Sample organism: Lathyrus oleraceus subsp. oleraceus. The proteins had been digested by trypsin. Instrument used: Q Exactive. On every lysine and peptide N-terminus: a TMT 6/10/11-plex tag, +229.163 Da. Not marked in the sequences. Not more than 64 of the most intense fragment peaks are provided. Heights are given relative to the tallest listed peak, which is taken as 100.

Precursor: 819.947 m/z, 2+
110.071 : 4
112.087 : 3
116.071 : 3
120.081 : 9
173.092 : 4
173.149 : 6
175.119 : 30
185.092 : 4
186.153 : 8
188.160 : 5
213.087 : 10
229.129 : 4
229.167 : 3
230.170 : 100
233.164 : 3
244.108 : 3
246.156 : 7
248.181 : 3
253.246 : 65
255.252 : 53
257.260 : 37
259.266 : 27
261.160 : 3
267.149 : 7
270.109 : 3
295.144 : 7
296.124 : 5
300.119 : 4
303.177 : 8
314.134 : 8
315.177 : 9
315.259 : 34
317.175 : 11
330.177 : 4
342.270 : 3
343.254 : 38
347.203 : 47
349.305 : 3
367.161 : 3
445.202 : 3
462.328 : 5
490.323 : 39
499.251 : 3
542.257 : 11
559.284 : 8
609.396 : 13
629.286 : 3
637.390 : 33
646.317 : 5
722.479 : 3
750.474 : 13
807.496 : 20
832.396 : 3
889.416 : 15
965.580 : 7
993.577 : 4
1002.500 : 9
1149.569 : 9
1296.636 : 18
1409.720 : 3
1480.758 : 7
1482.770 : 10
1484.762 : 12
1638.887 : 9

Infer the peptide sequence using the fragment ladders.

The neutral mass of the precursor (m/z 819.947, 2+) is 1637.879 Da.

We read the y series from the C-terminus, starting from water plus a proton (19.018):
y1 175.119: +156.101 = R
y2 246.156: +71.037 = A
y3 347.203: +101.047 = T
y5 559.284: +212.081 = possibly D + P (order not shown)
y6 646.317: +87.033 = S
y7 832.396: +186.079 = W
y8 889.416: +57.020 = G
y9 1002.500: +113.084 = L/I
y10 1149.569: +147.069 = F
y11 1296.636: +147.067 = F
Remainder from the last y ion to MH+: 342.25 = L/I with the terminal +229.16

Starting from a proton (1.007), the b series reads from the N-terminus:
b1 343.254: +342.247 = L/I with the terminal +229.16
b2 490.323: +147.069 = F
b3 637.390: +147.067 = F
b4 750.474: +113.084 = L/I
b5 807.496: +57.022 = G
b6 993.577: +186.081 = W

Result: LFFLGWS[gap 212.081]TAR, incomplete where a mass is shown. Each L may be isoleucine.

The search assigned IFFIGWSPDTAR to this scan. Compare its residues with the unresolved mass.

PD accounts for the 212.081 gap (calc. 212.080).
Calculated mass 1637.877 Da; observed 1637.879 Da.

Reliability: high, 99%
Assigned peaks:
- 175.119: y1
- 246.156: y2
- 347.203: y3
- 559.284: y5
- 646.317: y6
- 832.396: y7
- 889.416: y8
- 1002.500: y9
- 1149.569: y10
- 1296.636: y11
- 343.254: b1
- 490.323: b2
- 637.390: b3
- 750.474: b4
- 807.496: b5
- 993.577: b6
- 229.129: y2-NH3
- 330.177: y3-NH3
- 445.202: y4-NH3
- 542.257: y5-NH3
- 629.286: y6-NH3
- 315.259: a1
- 462.328: a2
- 609.396: a3
- 722.479: a4
- 965.580: a6
- 1638.887: parent
- 173.092: int TA
- 185.092: int SP
- 213.087: int PD
- 233.164: int FI-CO
- 244.108: int GW
- 261.160: int FI
- 267.149: int FF-CO
- 295.144: int FF
- 296.124: int PDT-H2O
- 300.119: int SPD
- 314.134: int PDT
- 112.087: imm R-NH3
- 120.081: imm F
- 230.170: intact tag